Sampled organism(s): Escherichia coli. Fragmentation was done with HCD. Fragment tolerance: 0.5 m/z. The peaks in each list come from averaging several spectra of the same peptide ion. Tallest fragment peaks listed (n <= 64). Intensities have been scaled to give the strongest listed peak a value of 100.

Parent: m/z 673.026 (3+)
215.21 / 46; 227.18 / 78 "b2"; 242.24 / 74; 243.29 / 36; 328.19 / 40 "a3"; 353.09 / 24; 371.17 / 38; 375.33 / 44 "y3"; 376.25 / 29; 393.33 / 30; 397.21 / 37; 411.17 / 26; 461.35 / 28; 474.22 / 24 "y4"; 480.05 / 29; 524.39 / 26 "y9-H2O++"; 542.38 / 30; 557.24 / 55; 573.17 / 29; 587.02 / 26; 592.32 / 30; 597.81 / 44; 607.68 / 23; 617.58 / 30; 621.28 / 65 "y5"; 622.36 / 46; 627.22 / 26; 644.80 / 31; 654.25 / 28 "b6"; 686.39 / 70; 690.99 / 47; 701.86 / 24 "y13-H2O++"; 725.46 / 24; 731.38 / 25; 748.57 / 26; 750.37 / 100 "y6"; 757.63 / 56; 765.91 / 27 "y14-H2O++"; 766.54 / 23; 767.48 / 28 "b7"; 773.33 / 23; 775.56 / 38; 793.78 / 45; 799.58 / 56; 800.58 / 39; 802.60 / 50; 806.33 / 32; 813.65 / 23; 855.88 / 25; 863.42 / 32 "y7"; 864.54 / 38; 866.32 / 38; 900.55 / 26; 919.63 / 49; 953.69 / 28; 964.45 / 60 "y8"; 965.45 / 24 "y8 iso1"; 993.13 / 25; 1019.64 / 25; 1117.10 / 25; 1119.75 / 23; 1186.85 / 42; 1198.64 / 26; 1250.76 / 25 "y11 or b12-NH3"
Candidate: LLELQGIANTTLEM[Oxidation]VAER (0.99)
Calculated mass: 2016.0561 Da; Explained intensity: 27%; Protein: HTH-type transcriptional regulator YjdC (yjdC, P0ACU7); Position in protein: 13-30; Species: Escherichia coli; Residues whose order the peaks leave open: E3-G6, A8-T10, A16-R18